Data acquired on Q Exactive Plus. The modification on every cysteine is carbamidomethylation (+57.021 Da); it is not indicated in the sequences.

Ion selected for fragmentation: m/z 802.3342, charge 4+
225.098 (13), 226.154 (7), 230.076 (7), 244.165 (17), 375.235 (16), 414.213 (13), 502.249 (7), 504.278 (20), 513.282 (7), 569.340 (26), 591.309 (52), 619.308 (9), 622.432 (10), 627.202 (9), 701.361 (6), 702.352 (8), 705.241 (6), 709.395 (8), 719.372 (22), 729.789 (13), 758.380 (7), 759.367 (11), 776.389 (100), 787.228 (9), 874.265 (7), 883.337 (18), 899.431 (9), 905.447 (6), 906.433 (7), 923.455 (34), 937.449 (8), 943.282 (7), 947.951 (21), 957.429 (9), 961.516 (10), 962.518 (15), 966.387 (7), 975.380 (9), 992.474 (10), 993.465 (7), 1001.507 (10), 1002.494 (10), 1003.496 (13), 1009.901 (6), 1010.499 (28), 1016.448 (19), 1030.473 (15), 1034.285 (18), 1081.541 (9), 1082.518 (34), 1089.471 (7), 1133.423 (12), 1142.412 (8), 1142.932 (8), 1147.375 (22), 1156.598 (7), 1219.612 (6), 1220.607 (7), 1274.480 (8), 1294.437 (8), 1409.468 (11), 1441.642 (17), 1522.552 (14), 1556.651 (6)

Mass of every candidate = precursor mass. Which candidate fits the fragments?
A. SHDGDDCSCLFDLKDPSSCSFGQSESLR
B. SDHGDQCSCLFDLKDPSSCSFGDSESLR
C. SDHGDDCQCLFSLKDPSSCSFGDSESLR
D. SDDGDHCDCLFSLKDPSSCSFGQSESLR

Choice A, SHDGDDCSCLFDLKDPSSCSFGQSESLR. Ion matches (b and y): 24 for A, 3 for B, 5 for C and 20 for D.

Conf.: almost certain, 99%
Peaks accounted for: b2 (225.098), y3 (375.235), y4 (504.278), y5 (591.309), b6 (627.202), y6-H2O (701.361), y6-NH3 (702.352), b12++ (705.241), y6 (719.372), y7-H2O (758.380), y7-NH3 (759.367), y7 (776.389), b7 (787.228), b8 (874.265), b15++ (883.337), y16++ (899.431), y8-H2O (905.447), y8-NH3 (906.433), y8 (923.455), b17-H2O++ (966.387), b17++ (975.380), y9-H2O (992.474), y9-NH3 (993.465), b18-H2O++ (1009.901), y9 (1010.499), y18++ (1030.473), b9 (1034.285), b20-H2O++ (1133.423), b20++ (1142.412), b20++ isotope (1142.932), b10 (1147.375), b11 (1294.437), b12 (1409.468), y13 (1441.642), b13 (1522.552), y14 (1556.651)